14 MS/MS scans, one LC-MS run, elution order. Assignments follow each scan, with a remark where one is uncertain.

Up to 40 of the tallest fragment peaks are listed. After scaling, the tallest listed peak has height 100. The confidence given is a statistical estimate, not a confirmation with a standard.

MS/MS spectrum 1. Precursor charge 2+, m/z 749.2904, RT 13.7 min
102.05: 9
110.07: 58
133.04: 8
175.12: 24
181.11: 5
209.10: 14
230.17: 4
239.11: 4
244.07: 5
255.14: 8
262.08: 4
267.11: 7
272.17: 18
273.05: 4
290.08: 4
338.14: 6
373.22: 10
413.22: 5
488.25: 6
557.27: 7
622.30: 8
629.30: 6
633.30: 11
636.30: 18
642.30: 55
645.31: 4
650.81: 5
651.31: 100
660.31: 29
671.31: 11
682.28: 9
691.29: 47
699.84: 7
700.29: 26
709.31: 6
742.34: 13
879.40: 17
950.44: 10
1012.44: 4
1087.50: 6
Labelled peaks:
700.29 → p-H3PO4++
175.12 → y1
272.17 → y2
373.22 → y3
102.05 → Imm-E
255.14 → y2-NH3
557.27 → b3-H3PO4
488.25 → b2
230.17 → tag ion
Interpretation: [TMT6plex]-EES[Phospho]S[Phospho]SSETPR [speculative, 30%]; or [TMT6plex]-EES[Phospho]SSS[Phospho]ETPR [speculative, 25%]; or [TMT6plex]-EES[Phospho]SS[Phospho]SETPR [speculative, 25%]; or [TMT6plex]-EESS[Phospho]S[Phospho]SETPR [speculative, 5%]
Protein: Supervillin isoform X1 (svild, A0AC58GXG4)

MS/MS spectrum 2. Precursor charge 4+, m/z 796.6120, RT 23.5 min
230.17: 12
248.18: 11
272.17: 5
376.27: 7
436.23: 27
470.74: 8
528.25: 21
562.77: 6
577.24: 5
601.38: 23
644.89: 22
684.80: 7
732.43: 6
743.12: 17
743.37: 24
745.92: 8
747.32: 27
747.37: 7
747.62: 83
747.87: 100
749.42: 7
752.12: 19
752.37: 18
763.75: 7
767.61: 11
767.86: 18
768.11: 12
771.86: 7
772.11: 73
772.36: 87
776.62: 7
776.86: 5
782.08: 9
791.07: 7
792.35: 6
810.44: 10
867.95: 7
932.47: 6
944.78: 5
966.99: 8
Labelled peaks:
772.36 → p-H3PO4++++ iso1
772.11 → p-H3PO4++++
436.23 → b5++
601.38 → y3
644.89 → y7++
528.25 → b7-H3PO4++
230.17 → tag ion
810.44 → y10++
966.99 → y13-H3PO4++
745.92 → y9++
470.74 → b6-H3PO4++
867.95 → y11++
376.27 → y1
792.35 → p-NH3++++
932.47 → y12++
732.43 → y4
577.24 → b7++
Interpretation: [TMT6plex]-RQQNDS[Phospho]DS[Phospho]EDESDAQK[TMT6plex]MPQK[TMT6plex] [firm, 98%]
Theoretical neutral mass: 3182.4197 Da
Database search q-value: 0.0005
Protein: H/ACA ribonucleoprotein complex non-core subunit NAF1 (naf1, F1QXL6)

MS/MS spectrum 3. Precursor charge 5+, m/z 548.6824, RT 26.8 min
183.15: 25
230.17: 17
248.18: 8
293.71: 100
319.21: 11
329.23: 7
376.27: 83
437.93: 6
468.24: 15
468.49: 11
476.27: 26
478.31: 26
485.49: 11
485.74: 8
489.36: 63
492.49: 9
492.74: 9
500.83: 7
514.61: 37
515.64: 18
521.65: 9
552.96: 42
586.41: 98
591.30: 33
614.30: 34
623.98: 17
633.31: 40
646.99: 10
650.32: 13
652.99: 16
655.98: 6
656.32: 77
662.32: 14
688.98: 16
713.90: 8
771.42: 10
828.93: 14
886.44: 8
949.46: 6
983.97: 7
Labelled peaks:
293.71 → y3++
586.41 → y3
376.27 → y1
489.36 → y2
552.96 → b10+++
514.61 → b9+++
591.30 → b11+++
476.27 → b8+++
478.31 → b4++
230.17 → tag ion
828.93 → b10++
319.21 → b4+++
771.42 → b9++
713.90 → b8++
886.44 → b11++
329.23 → y4++
949.46 → b13-H3PO4++
437.93 → b7+++
Interpretation: [TMT6plex]-RK[TMT6plex]PDEINDDDDS[Phospho]GSAPLK[TMT6plex] [fair, 65%]; or [TMT6plex]-RK[TMT6plex]PDEINDDDDSGS[Phospho]APLK[TMT6plex] [speculative, 30%]
Protein: Basigin (bsg, A0A0R4ICR8)

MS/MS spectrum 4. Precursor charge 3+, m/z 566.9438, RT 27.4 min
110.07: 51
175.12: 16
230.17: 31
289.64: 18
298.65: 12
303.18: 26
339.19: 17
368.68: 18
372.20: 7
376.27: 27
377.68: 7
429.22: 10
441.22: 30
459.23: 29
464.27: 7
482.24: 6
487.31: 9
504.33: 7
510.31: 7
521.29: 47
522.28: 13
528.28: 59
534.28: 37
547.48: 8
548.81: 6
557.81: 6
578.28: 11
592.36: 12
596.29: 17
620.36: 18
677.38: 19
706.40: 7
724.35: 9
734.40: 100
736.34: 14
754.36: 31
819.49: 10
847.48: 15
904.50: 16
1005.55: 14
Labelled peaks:
734.40 → b6
110.07 → Imm-H
521.29 → b3
534.28 → p-H3PO4+++
754.36 → y7-H3PO4
230.17 → tag ion
459.23 → y4-H3PO4
303.18 → y2
677.38 → b5
620.36 → b4
596.29 → y5-H3PO4
904.50 → b8
175.12 → y1
847.48 → b7
1005.55 → b9
592.36 → a4
298.65 → y5-H3PO4++
819.49 → a7
372.20 → y3-H3PO4
377.68 → y7-H3PO4++
464.27 → b2
706.40 → a6
Interpretation: [TMT6plex]-SFGVGGIGTHSS[Phospho]QR [good, 90%]; or [TMT6plex]-SFGVGGIGTHS[Phospho]SQR [speculative, 5%]
Theoretical neutral mass: 1697.8089 Da
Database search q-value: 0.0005
Protein: Coiled-coil domain-containing protein 28A isoform X1 (ccdc28a, A0A8M2B561)

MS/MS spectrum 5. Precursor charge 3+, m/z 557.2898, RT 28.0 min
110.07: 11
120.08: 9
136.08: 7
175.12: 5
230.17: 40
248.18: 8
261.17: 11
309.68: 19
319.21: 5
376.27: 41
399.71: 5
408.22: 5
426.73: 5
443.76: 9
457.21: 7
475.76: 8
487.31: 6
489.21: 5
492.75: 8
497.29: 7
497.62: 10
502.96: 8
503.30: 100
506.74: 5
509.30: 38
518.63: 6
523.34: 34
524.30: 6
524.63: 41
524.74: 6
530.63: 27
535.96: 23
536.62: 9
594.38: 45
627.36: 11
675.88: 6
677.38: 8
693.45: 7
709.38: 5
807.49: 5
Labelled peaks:
594.38 → y3
376.27 → y1
524.63 → p-H3PO4+++
230.17 → tag ion
523.34 → y2
535.96 → p-CH4SO+++
309.68 → b3-H3PO4++
120.08 → Imm-F
136.08 → Imm-Y
693.45 → y4
489.21 → b5++
807.49 → y5
Interpretation: [TMT6plex]-RYS[Phospho]M[Oxidation]NVAFK[TMT6plex] [good, 90%]; or [TMT6plex]-RY[Phospho]SM[Oxidation]NVAFK[TMT6plex] [speculative, 5%]
Theoretical neutral mass: 1668.8465 Da
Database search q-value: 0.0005
Protein: 7SK snRNA methylphosphate capping enzyme-like (mepceb, A0ACD6B6H6)

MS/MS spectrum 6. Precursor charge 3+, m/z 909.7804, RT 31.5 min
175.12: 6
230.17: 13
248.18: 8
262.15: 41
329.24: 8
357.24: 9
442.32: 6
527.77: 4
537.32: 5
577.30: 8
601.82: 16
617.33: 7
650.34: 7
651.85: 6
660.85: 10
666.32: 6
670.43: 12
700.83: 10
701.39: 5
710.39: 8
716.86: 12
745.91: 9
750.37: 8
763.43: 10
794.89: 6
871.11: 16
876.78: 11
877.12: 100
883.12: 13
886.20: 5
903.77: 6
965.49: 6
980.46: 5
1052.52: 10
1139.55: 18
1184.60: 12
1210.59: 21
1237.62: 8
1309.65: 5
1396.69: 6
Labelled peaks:
877.12 → p-H3PO4+++
1210.59 → y12
1139.55 → y11
230.17 → tag ion
763.43 → y7
700.83 → b9-H2O++
660.85 → b9-H3PO4++
1052.52 → y10
357.24 → b3-H3PO4++
745.91 → b11-H3PO4++
750.37 → b10-H2O++
710.39 → b10-H3PO4++
577.30 → b7-H2O++
617.33 → b8-H3PO4++
650.34 → y6
965.49 → y9
175.12 → y1
794.89 → b11++
666.32 → b8++
1396.69 → y14
903.77 → p-H2O+++
537.32 → b7-H3PO4++
1309.65 → y13
527.77 → b6-H2O++
Interpretation: [TMT6plex]-K[TMT6plex]GS[Phospho]SSSVC[Carbamidomethyl]SVASSSDISLSSTR [fair, 75%]; or [TMT6plex]-K[TMT6plex]GSSS[Phospho]SVC[Carbamidomethyl]SVASSSDISLSSTR [speculative, 10%]; or [TMT6plex]-K[TMT6plex]GSSSS[Phospho]VC[Carbamidomethyl]SVASSSDISLSSTR [speculative, 5%]; or [TMT6plex]-K[TMT6plex]GSS[Phospho]SSVC[Carbamidomethyl]SVASSSDISLSSTR [speculative, 5%]
Protein: E3 ubiquitin-protein ligase (hectd1, A0A8M3AJX0)

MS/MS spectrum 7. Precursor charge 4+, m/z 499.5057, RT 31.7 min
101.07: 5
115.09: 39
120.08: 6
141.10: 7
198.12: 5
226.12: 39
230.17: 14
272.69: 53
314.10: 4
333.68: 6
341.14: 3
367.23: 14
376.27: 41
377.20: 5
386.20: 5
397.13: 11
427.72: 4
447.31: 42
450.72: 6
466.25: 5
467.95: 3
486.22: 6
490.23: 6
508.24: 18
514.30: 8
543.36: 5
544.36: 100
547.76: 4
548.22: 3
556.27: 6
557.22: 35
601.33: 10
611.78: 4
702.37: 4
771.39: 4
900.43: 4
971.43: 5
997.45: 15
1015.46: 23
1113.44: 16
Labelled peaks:
544.36 → y3
272.69 → y3++
447.31 → y2
376.27 → y1
226.12 → internal-PQ
557.22 → b7++
1015.46 → b7-H3PO4
508.24 → b7-H3PO4++
1113.44 → b7
367.23 → b1
230.17 → tag ion
601.33 → b3
514.30 → b2
120.08 → Imm-F
450.72 → b6-H3PO4++
101.07 → Imm-Q
198.12 → internal-PQ-CO
386.20 → b5-H3PO4++
900.43 → b6-H3PO4
702.37 → b4
771.39 → b5-H3PO4
341.14 → internal-DPQ
548.22 → b7-H2O++
Interpretation: [TMT6plex]-HFSTS[Phospho]EDPQIPAK[TMT6plex] [good, 95%]
Theoretical neutral mass: 1993.9916 Da
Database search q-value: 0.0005
Protein: Protein phosphatase 1 regulatory subunit 3G (si:ch211-152c8.5, A0A8M2B9X2)

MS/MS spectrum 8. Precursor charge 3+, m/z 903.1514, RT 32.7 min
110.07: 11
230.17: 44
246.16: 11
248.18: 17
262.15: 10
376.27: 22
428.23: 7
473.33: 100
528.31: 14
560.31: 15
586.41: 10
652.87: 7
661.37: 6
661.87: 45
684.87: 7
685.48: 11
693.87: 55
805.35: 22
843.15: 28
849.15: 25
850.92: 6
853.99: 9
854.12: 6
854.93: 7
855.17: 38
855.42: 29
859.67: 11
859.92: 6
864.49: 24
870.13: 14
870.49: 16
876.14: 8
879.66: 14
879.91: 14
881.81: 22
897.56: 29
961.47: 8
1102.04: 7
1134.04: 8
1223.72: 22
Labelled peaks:
473.33 → y2
693.87 → b9-H3PO4++
230.17 → tag ion
897.56 → y6
376.27 → y1
881.81 → p-CH4SO+++
1223.72 → y9
870.49 → p-H3PO4+++
560.31 → b6++
685.48 → y4
586.41 → y3
428.23 → b2-CH4SO
Interpretation: [TMT6plex]-M[Oxidation]DAAQK[TMT6plex]PST[Phospho]PTQPDVIPK[TMT6plex] [fair, 65%]; or [TMT6plex]-M[Oxidation]DAAQK[TMT6plex]PS[Phospho]TPTQPDVIPK[TMT6plex] [speculative, 25%]
Protein: MAP7 domain-containing protein 1a isoform X1 (map7d1a, A0AB32T9H0)

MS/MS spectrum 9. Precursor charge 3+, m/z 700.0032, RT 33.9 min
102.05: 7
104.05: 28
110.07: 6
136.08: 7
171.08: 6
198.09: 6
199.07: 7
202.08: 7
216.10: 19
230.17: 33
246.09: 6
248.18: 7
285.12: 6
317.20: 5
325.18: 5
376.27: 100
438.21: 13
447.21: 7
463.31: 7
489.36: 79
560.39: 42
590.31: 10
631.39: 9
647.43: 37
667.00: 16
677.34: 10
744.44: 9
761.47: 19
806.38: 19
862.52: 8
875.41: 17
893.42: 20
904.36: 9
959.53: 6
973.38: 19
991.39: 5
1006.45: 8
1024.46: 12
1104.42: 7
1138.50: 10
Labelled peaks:
376.27 → y1
489.36 → y2
560.39 → y3
647.43 → y4
230.17 → tag ion
104.05 → Imm-M
893.42 → b7-H3PO4
973.38 → b7-H2O
806.38 → b6-H3PO4
761.47 → y5
216.10 → internal-NT
1024.46 → b8-H3PO4
677.34 → b5-H3PO4
590.31 → b4-H3PO4
1138.50 → b9-H3PO4
744.44 → y5-NH3
904.36 → b6
862.52 → y6
1104.42 → b8-H2O
202.08 → internal-NS
102.05 → Imm-E
198.09 → internal-NT-H2O
246.09 → internal-MN
959.53 → y7-NH3
991.39 → b7
317.20 → b1
Interpretation: [TMT6plex]-SFGS[Phospho]SESMNTNSAIK[TMT6plex] [fair, 70%]; or [TMT6plex]-SFGSS[Phospho]ESMNTNSAIK[TMT6plex] [speculative, 25%]
Protein: Neurabin-1 (ppp1r9ala, E7F571)

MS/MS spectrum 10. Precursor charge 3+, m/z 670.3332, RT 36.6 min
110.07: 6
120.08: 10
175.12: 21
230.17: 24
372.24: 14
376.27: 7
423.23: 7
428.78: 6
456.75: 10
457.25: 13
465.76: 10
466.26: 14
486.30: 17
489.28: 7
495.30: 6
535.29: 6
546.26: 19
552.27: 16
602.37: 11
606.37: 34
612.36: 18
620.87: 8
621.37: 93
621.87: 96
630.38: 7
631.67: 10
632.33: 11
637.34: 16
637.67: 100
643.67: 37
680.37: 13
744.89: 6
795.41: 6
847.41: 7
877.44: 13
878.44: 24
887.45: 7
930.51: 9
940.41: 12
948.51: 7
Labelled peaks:
637.67 → p-H3PO4+++
230.17 → tag ion
175.12 → y1
486.30 → b5-H3PO4++
552.27 → y4
372.24 → b3-H3PO4++
680.37 → b8-H3PO4++
940.41 → y7
120.08 → Imm-F
423.23 → y3
795.41 → b10-H3PO4++
428.78 → b4-H3PO4++
744.89 → b9-H3PO4++
535.29 → b5++
Interpretation: [TMT6plex]-SK[TMT6plex]S[Phospho]LDC[Carbamidomethyl]LDETFR [tentative, 50%]; or [TMT6plex]-S[Phospho]K[TMT6plex]SLDC[Carbamidomethyl]LDETFR [tentative, 45%]
Protein: Phosphoinositide phospholipase C (plce1, A0A8M9PWG9)

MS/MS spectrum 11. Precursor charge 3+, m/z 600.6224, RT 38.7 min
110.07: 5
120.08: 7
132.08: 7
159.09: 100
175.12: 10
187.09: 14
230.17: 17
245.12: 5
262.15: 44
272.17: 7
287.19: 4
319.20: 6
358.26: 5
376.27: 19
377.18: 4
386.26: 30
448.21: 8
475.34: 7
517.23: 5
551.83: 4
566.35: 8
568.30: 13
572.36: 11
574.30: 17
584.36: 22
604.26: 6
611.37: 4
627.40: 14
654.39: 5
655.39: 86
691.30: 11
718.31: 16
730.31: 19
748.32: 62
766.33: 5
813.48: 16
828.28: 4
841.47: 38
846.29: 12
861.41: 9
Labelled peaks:
159.09 → Imm-W
655.39 → b5
748.32 → y8-H3PO4
262.15 → y2
841.47 → b6
386.26 → b2
584.36 → b4
230.17 → tag ion
813.48 → a6
627.40 → a5
846.29 → y8
691.30 → y7-H3PO4
175.12 → y1
861.41 → y9-H3PO4
448.21 → y4
566.35 → b4-H2O
604.26 → y6-H3PO4
358.26 → a2
517.23 → y5-H3PO4
245.12 → y2-NH3
377.18 → y3
287.19 → b1
828.28 → y8-H2O
Interpretation: [TMT6plex]-GVPTAWIGSSS[Phospho]ADSR [good, 85%]; or [TMT6plex]-GVPTAWIGSS[Phospho]SADSR [speculative, 10%]
Theoretical neutral mass: 1798.8454 Da
Protein: Insulin receptor substrate 1-B isoform X1 (si:ch73-335l21.1, A0A8M9QHL3)

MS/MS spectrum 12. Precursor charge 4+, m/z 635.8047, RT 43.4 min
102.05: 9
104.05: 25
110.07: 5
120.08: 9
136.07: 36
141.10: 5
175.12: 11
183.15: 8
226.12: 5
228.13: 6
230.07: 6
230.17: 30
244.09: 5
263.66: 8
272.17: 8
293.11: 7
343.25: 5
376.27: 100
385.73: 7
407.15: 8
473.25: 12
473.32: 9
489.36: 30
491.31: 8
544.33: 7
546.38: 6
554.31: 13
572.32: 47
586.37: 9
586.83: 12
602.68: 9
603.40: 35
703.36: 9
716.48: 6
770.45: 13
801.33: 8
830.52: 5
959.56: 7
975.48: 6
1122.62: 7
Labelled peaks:
376.27 → y1
572.32 → b4-H3PO4
136.07 → Imm-Y
603.40 → y3
489.36 → y2
230.17 → tag ion
104.05 → Imm-M
473.25 → b3-H3PO4
703.36 → b5-H3PO4
586.37 → y3-NH3
102.05 → Imm-E
801.33 → b5
407.15 → internal-YEN
959.56 → y6
293.11 → internal-YE
1122.62 → y7
228.13 → internal-NL
716.48 → y4
230.07 → internal-ND
244.09 → internal-EN
830.52 → y5
Interpretation: [TMT6plex]-SSS[Phospho]VMNDDSSVYENLNIK[TMT6plex] [tentative, 50%]; or [TMT6plex]-SS[Phospho]SVMNDDSSVYENLNIK[TMT6plex] [speculative, 35%]; or [TMT6plex]-S[Phospho]SSVMNDDSSVYENLNIK[TMT6plex] [speculative, 15%]
Protein: Tyrosine-protein phosphatase non-receptor type 11b isoform X1 (ptpn11b, A0AC58IJ70)

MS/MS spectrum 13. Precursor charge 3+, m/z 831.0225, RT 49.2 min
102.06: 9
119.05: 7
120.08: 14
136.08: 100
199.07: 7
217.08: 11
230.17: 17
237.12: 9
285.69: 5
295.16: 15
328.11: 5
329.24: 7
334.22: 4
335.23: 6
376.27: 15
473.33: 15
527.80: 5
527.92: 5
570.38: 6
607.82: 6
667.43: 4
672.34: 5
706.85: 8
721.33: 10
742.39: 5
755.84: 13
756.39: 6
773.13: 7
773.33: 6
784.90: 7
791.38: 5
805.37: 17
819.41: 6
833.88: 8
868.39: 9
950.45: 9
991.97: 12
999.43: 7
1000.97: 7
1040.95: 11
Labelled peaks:
136.08 → Imm-Y
805.37 → b11-H3PO4++
230.17 → tag ion
295.16 → y2
755.84 → b10-H3PO4++
217.08 → internal-SE
721.33 → b9++
102.06 → Imm-E
833.88 → b12-H3PO4++
199.07 → internal-SE-H2O
329.24 → b1
999.43 → b15-H3PO4++
607.82 → b8-H3PO4++
527.80 → b7-H3PO4++
672.34 → b9-H3PO4++
Interpretation: [TMT6plex]-VLC[Carbamidomethyl]LRNS[Phospho]C[Carbamidomethyl]ES[Phospho]VGSEDTYL [firm, 99%]
Theoretical neutral mass: 2490.0412 Da
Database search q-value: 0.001
Protein: Uncharacterized protein tbc1d10aa isoform X1 (tbc1d10aa, A0A8M3BBZ7)

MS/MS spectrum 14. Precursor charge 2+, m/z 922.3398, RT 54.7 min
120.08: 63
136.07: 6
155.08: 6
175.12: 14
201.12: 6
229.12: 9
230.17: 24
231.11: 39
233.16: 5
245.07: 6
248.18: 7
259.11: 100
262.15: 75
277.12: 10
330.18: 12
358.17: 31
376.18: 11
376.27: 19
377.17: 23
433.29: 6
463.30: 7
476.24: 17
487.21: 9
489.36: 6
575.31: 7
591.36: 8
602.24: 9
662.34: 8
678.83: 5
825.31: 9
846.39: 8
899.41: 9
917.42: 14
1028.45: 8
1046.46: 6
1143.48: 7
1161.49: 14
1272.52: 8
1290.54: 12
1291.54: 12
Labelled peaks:
259.11 → b2-H3PO4
262.15 → y2
120.08 → Imm-F
358.17 → b3-H3PO4
377.17 → y3
476.24 → y4
917.42 → y9-H3PO4
1161.49 → y11-H3PO4
175.12 → y1
1291.54 → y12-H3PO4 iso1
1290.54 → y12-H3PO4
376.18 → internal-FVE
602.24 → b5-H3PO4
487.21 → b4-H3PO4
229.12 → internal-VE
846.39 → y8-H3PO4
662.34 → y6
575.31 → y5
245.07 → internal-ED
1046.46 → y10-H3PO4
201.12 → internal-VE-CO
Interpretation: [Acetyl]-S[Phospho]FVEDEAS[Phospho]DSVVDSR [firm, 98%]
Theoretical neutral mass: 1842.6598 Da
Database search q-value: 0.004
Protein: Nucleophosmin/nucleoplasmin, 3 (npm3, Q5BLA5)

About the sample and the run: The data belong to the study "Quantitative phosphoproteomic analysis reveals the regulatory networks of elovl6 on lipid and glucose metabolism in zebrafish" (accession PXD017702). Species sampled: Danio rerio. Liver lysis in 8 M urea, trypsin digestion, TMT labelling and pooling, high-pH reverse-phase fractionation into 6 fractions, IMAC phosphopeptide enrichment; nanoLC (EASY-nLC 1000) Q Exactive Plus DDA, HCD. Experimental condition: material: liver; extract: IMAC phosphopeptide enrichment; tmt mix: wild type and elovl6 knockout livers. The protease here was trypsin. Peptides were fragmented with HCD and the spectra were recorded on Q Exactive Plus.